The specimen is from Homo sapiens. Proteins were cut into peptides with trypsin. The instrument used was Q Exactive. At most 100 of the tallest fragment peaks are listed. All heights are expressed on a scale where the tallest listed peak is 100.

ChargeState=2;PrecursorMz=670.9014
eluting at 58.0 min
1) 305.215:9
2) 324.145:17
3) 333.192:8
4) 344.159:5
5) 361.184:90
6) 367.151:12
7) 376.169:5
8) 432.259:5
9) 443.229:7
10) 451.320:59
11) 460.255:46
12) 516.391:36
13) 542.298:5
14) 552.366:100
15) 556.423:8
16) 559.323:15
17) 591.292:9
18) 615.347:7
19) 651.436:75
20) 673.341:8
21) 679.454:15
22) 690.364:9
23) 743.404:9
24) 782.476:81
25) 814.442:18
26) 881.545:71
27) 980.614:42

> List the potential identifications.
1. NFVVVMVTK(tmtpro), 99%

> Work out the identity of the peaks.
305.215 tag ion | 333.192 a3 | 344.159 b3-NH3 | 361.184 b3 | 432.259 a4 | 443.229 b4-NH3 | 451.320 y1 | 460.255 b4 | 542.298 b5-NH3 | 552.366 y2 | 559.323 b5 | 651.436 y3 | 673.341 b6-NH3 | 690.364 b6 | 782.476 y4 | 881.545 y5 | 980.614 y6

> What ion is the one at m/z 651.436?
Ion: y3. m/z: 651.436. Corresponds to the last 3 residues (VTK), charge 1+.